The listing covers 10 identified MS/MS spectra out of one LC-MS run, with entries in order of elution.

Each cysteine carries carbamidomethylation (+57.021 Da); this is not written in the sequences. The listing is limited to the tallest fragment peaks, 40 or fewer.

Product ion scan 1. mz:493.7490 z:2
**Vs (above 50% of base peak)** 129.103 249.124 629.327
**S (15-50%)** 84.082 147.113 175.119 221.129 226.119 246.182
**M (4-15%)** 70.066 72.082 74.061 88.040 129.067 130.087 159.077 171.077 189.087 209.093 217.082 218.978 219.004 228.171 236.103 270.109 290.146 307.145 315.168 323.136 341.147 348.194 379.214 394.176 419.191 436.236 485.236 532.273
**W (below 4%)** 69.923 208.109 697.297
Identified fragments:
175.12  y1 +R
290.15  y2 +D
419.19  y3 +E
532.27  y4 +L
629.33  y5 +P
315.17  y5^2+
379.21  y6^2+ +K
436.24  y7^2+ +N
341.15  b3-NH3
88.04  a1
485.24  prec-NH3^2+
70.07  P immonium
84.08  K-NH3 immonium
Best candidate: DNKPLEDR
Match probability: 0.99
Runners-up: none close
Mods: none
Monoisotopic mass: 985.4829 Da
Bond coverage: 7 of 7

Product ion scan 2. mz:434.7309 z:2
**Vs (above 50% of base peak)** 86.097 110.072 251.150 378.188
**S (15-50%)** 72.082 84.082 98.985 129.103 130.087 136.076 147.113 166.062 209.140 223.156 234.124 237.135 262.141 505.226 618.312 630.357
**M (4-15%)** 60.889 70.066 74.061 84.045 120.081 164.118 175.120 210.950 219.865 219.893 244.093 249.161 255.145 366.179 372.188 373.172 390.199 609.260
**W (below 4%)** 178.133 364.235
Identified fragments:
147.11  y1 +K
262.14  y2 +D
390.20  y3 +Q
505.23  y4 +D
618.31  y5 +L
378.19  y6^2+ +H
251.15  b2 +IH
364.24  b3 +L
129.10  y1-H2O
130.09  y1-NH3
372.19  y3-H2O
373.17  y3-NH3
223.16  a2
244.09  internal DQ
366.18  internal HLD
84.05  Q-NH3 immonium
84.08  K-NH3 immonium
86.10  L/I immonium
110.07  H immonium
Best candidate: IHLDQDK
Match probability: 0.99
Runners-up: none close
Mods: none
Monoisotopic mass: 867.4450 Da
Bond coverage: 6 of 6

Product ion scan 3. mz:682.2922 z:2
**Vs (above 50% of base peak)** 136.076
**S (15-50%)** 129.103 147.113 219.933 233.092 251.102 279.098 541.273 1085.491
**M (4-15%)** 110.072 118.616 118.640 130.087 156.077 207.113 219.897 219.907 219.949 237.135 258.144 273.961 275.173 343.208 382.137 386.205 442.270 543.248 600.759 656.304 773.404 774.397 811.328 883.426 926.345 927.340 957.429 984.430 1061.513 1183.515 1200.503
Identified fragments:
147.11  y1 +K
275.17  y2 +Q
541.27  y4 +HE
656.30  y5 +D
883.43  y7 +NL
1085.49  y9 +SD
543.25  y9^2+
1200.50  y10 +D
600.76  y10^2+
279.10  b2 +YD
129.10  y1-H2O
130.09  y1-NH3
258.14  y2-NH3
386.21  y3-H2O
251.10  a2
382.14  internal DHE
110.07  H immonium
136.08  Y immonium
Best candidate: YDSDNLDHEQK
Match probability: 0.99
Runners-up: none close
Mods: none
Monoisotopic mass: 1362.5688 Da
Bond coverage: 7 of 10

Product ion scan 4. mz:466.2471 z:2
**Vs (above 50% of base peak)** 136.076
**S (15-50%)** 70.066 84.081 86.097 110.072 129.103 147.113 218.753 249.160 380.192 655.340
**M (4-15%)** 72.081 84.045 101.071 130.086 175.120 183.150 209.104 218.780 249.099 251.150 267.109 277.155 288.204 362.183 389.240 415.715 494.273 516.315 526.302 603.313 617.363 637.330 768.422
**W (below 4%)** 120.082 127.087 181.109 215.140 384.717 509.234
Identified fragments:
147.11  y1 +K
389.24  y3 +LE
526.30  y4 +H
655.34  y5 +E
768.42  y6 +L
384.72  y6^2+
277.16  b2 +YL
129.10  y1-H2O
130.09  y1-NH3
637.33  y5-H2O
249.16  a2
249.10  internal EH-H2O
251.15  internal HL
267.11  internal EH
362.18  internal LEH-H2O
380.19  internal LEH
509.23  internal EHLE
84.05  E-H2O immonium
84.08  K-NH3 immonium
86.10  L/I immonium
110.07  H immonium
136.08  Y immonium
Best candidate: YLEHLEK
Match probability: 0.99
Runners-up: none close
Mods: none
Monoisotopic mass: 930.4811 Da
Bond coverage: 5 of 6

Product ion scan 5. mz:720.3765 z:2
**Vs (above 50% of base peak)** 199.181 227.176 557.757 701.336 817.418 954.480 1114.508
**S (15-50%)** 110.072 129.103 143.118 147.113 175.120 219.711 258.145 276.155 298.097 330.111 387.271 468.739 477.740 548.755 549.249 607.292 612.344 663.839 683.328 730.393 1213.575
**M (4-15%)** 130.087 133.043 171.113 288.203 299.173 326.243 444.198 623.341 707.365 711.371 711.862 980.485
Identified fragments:
175.12  y1 +R
288.20  y2 +L
387.27  y3 +V
730.39  y6 +NND
817.42  y7 +S
954.48  y8 +H
477.74  y8^2+
1114.51  y9 +C
557.76  y9^2+
1213.58  y10 +V
607.29  y10^2+
663.84  y11^2+ +L
227.18  b2 +LL
326.24  b3 +V
623.34  b5 +CH
468.74  y8-H2O^2+
548.76  y9-H2O^2+
549.25  y9-NH3^2+
199.18  a2
711.37  prec-H2O^2+
711.86  prec-NH3^2+
298.10  internal CH
110.07  H immonium
133.04  C(cam) immonium
Best candidate: LLVCHSNNDVLR
Match probability: 0.99
Runners-up: none close
Mods: only the fixed ones
Monoisotopic mass: 1438.7351 Da
Bond coverage: 9 of 11

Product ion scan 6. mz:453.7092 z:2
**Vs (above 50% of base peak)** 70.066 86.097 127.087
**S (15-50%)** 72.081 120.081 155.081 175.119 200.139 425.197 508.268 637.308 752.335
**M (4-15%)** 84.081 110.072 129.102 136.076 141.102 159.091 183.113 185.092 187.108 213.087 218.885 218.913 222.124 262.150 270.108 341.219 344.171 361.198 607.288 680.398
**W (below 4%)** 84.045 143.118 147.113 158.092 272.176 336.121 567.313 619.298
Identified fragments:
175.12  y1 +R
361.20  y2 +W
508.27  y3 +F
637.31  y4 +E
752.34  y5 +D
425.20  y6^2+ +P
155.08  b2 +GP
270.11  b3 +D
158.09  y1-NH3
344.17  y2-NH3
619.30  y4-H2O
127.09  a2
185.09  internal PD-CO
213.09  internal PD
70.07  P immonium
84.05  E-H2O immonium
120.08  F immonium
159.09  W immonium
Best candidate: GPDEFWR
Match probability: 0.99
Runners-up: none close
Mods: none
Monoisotopic mass: 905.4032 Da
Bond coverage: 6 of 6

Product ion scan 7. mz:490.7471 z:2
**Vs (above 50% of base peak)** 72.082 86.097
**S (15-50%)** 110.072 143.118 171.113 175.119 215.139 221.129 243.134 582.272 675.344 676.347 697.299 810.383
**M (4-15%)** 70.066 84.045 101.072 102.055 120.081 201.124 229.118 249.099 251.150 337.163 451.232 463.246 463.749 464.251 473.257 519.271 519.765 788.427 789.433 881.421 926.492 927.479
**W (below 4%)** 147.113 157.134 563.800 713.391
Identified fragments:
175.12  y1 +R
451.23  y3 +FE
582.27  y4 +M
697.30  y5 +D
810.38  y6 +L
881.42  y7 +A
171.11  b2 +VA
143.12  a2
201.12  internal LD-CO
229.12  internal LD
72.08  V immonium
84.05  E-H2O immonium
86.10  L/I immonium
102.06  E immonium
120.08  F immonium
Best candidate: VALDMFER
Match probability: 0.99
Runners-up: none close
Mods: none
Monoisotopic mass: 979.4797 Da
Bond coverage: 6 of 7

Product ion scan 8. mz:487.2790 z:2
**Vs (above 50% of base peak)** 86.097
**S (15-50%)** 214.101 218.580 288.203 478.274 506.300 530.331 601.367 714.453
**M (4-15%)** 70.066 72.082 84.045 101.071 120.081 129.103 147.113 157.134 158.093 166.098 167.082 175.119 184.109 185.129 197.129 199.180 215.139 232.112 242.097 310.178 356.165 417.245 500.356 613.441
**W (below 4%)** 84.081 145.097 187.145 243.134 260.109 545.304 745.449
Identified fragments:
175.12  y1 +R
288.20  y2 +L
417.25  y3 +E
530.33  y4 +L
601.37  y5 +A
714.45  y6 +L
260.11  b2 +QM
158.09  y1-NH3
242.10  b2-H2O
356.17  b3-NH3
101.07  a1
232.11  a2
478.27  prec-H2O^2+
157.13  internal LA-CO
185.13  internal LA
215.14  internal LE-CO
243.13  internal LE
84.05  E-H2O immonium
86.10  L/I immonium
Best candidate: QMLALELR
Match probability: 0.99
Runners-up: none close
Mods: none
Monoisotopic mass: 972.5426 Da
Bond coverage: 6 of 7

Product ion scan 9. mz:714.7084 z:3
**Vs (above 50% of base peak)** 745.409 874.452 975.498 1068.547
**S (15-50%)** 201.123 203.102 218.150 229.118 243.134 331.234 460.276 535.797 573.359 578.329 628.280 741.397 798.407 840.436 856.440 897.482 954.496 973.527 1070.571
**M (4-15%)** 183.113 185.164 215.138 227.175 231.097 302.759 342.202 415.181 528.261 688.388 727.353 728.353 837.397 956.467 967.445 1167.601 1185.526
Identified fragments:
218.15  y2 +AK
331.23  y3 +L
460.28  y4 +E
573.36  y5 +L
688.39  y6 +D
745.41  y7 +G
874.45  y8 +E
975.50  y9 +T
229.12  b2 +LD
342.20  b3 +I
578.33  b5 +VH
741.40  b6 +Y
798.41  b7 +G
897.48  b8 +V
954.50  b9 +G
1068.55  b10 +N
856.44  y8-H2O
201.12  a2
203.10  internal TE-CO
215.14  internal LE-CO
231.10  internal TE
243.13  internal LE
415.18  internal EGDL
Best candidate: LDIVHYGVGNVTEGDLELAK
Match probability: 0.99
Runners-up: none close
Mods: none
Monoisotopic mass: 2141.1004 Da
Bond coverage: 16 of 19

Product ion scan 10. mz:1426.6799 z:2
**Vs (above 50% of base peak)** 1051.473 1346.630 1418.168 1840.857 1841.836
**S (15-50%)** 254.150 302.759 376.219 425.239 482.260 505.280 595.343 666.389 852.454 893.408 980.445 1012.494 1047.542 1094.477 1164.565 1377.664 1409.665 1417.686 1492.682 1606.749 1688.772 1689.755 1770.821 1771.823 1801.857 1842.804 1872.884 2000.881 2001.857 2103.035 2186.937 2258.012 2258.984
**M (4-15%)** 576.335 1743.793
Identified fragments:
505.28  y4
893.41  y8
980.45  y9 +S
1051.47  y10 +A
1164.57  y11 +I
1377.66  y13 +NV
1492.68  y14 +D
1606.75  y15 +N
1743.79  y16 +H
1840.86  y17 +P
2000.88  y18 +C
2186.94  y19 +W
2258.01  y20 +A
254.15  b3 +GPV
482.26  b5 +LD
595.34  b6 +I
666.39  b7 +A
852.45  b8 +W
1012.49  b9 +C
1688.77  b15
1801.86  b16 +I
1872.88  b17 +A
1417.69  prec-H2O^2+
1418.17  prec-NH3^2+
425.24  internal PVLD
Best candidate: GPVLDIAWCPHNDNVIASGSEDCVVK
Match probability: 0.90
Runners-up: none close
Mods: only the fixed ones
Monoisotopic mass: 2851.3269 Da
Bond coverage: 15 of 25

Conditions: Origin (species): Drosophila melanogaster. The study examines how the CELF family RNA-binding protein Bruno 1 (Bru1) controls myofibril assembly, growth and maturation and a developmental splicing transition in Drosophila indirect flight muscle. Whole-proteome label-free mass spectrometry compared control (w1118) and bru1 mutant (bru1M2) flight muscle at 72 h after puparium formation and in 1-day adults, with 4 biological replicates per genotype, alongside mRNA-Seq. Sample details: material: flight muscle. Proteins were cut into peptides with trypsin. For these measurements the instrument was Q Exactive HF and fragmentation was done by HCD.